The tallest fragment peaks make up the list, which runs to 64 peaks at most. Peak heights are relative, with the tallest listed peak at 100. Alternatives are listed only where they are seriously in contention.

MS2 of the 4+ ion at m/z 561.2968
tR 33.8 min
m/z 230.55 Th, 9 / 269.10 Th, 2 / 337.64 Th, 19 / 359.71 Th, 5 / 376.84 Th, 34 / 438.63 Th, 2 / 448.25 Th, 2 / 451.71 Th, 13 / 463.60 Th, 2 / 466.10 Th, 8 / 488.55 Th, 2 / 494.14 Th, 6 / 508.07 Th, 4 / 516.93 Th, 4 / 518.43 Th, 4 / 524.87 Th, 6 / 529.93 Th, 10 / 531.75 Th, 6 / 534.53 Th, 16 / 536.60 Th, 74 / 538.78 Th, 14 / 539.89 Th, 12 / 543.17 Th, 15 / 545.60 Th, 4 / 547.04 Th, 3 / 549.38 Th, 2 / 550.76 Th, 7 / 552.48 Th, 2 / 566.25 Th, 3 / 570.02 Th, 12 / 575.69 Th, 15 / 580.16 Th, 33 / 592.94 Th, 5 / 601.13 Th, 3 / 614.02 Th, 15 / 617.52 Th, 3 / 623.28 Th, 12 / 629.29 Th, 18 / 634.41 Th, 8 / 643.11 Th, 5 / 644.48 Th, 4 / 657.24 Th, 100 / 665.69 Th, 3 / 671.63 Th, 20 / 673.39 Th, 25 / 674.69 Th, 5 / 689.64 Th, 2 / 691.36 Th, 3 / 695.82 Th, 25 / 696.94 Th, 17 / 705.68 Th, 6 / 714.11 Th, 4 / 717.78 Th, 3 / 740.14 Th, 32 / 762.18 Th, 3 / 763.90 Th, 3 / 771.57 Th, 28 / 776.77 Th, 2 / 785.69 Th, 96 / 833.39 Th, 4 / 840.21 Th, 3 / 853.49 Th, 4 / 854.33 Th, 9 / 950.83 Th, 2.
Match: (tmt)-LSTLTRPC(cam)PGPC(cam)HC(cam)K(tmt)
Certainty: near certain
Modified residues: a TMT 6/10/11-plex tag on the N-terminus, carbamidomethylation on C8, carbamidomethylation on C12, carbamidomethylation on C14 and a TMT 6/10/11-plex tag on K15; Calculated monoisotopic mass: 2241.1586 Da; Mass error: -0.2 ppm; Bonds covered: 7 of 14; Protein's organism: Homo sapiens; Residues whose order the peaks leave open: L1-L4, T5-R6, P7-C8, P9-G10, C14-K15
Peak labels: 451.71 [b6++], 536.60 [y2], 543.17 [y7++], 570.02 [b13+++], 580.16 [b8++], 623.28 [y8++ or b14+++], 644.48 [b4], 657.24 [b10++], 671.63 [y9++], 673.39 [y3], 785.69 [b12++], 833.39 [y4], 854.33 [b13++]

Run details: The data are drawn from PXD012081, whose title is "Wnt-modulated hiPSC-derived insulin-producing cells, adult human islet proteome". The sample was sourced from Homo sapiens. Recorded for this sample: run type: fraction series; material: hiPSC-derived pancreatic endocrine cells and adult pancreatic islets (mixed in TMT pool); extract: basic pH reversed-phase peptide fraction. Enzyme: trypsin. Acquired on Orbitrap Fusion with CID. The fragment scans are low resolution (about ±0.5 m/z).